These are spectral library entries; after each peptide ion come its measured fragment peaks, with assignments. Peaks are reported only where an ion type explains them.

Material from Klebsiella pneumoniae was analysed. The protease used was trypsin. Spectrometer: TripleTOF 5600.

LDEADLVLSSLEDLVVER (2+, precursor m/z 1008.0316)
175.119;30% (y1)
185.165;7% (internal-LV-28)
201.124;17% (a2)
213.160;8% (internal-LV)
229.118;35% (b2)
245.077;22% (internal-DE)
298.104;12% (internal-DEA-18)
300.157;15% (internal-ADL)
304.161;11% (y2)
316.114;28% (internal-DEA)
328.187;13% (internal-DLV)
358.160;15% (b3)
399.225;6% (internal-ADLV)
403.230;17% (y3)
411.184;10% (b4-18)
429.198;13% (b4)
431.141;23% (internal-DEAD)
457.229;6% (internal-EDLV)
502.300;10% (y4)
516.227;7% (a5)
526.214;14% (b5-18)
544.225;25% (b5)
615.384;62% (y5)
657.306;12% (b6)
730.411;16% (y6)
756.376;6% (b7)
859.452;17% (y7)
972.541;19% (y8)
1059.571;37% (y9)
1128.597;7% (y10-18)
1146.602;77% (y10)
1241.667;7% (y11-18)
1259.687;100% (y11)
1358.755;35% (y12)
1471.832;12% (y13)
Estimated confidence: 0.99

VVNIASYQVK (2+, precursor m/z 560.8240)
84.044;37% (imm Q-17)
86.096;45% (imm L/I)
87.055;17% (imm N)
101.070;30% (imm Q)
130.084;23% (y1-17)
199.141;100% (b2)
313.187;57% (b3)
356.228;40% (y3-18)
357.211;57% (y3-17)
374.243;27% (y3)
379.158;37% (internal-SYQ)
450.200;43% (internal-ASYQ)
478.231;20% (internal-SYQV)
537.295;13% (y4)
624.323;40% (y5)
677.374;11% (y6-18)
695.380;70% (y6)
808.459;39% (y7)
922.496;41% (y8)
Estimated confidence: 0.99

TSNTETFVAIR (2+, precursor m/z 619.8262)
84.045;53% (imm E-18)
161.092;33% (a2)
175.119;73% (y1)
359.236;47% (y3)
458.316;47% (y4)
605.390;40% (y5)
706.437;100% (y6)
817.453;40% (y7-18)
835.471;47% (y7)
936.534;40% (y8)
1050.575;35% (y9)
Estimated confidence: 0.99